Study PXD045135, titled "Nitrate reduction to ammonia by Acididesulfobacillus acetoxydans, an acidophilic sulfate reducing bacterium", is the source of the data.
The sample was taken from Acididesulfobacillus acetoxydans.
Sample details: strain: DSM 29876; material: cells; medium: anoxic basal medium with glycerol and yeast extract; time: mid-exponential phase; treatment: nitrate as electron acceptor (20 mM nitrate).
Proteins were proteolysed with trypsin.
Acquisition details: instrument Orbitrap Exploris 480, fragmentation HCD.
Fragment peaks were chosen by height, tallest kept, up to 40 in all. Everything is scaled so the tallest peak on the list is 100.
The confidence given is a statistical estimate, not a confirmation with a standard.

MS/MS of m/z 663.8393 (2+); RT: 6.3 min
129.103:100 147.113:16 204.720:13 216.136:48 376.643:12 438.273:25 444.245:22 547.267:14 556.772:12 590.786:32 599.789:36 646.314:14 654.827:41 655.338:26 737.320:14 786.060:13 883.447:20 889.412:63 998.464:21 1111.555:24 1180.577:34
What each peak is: 129.103 is y1-H2O, 889.412 is b9, 216.136 is b2, 654.827 is prec-H2O++, 1180.577 is b11, 590.786 is b11++, 655.338 is b7, 438.273 is y3, 1111.555 is y10, 444.245 is b4, 998.464 is y9, 147.113 is y1, 547.267 is y10-H2O++
Call: SKIDGGPPDYKK with a sodium ion in place of a proton (+21.982 Da) (unlocalised)
Probability correct: 90%
Protein: Sulfite reductase (NADPH) (DEACI_0669, A0A8S0X3E4)
Position in protein: 2-13
Protein's organism: Acididesulfobacillus acetoxydans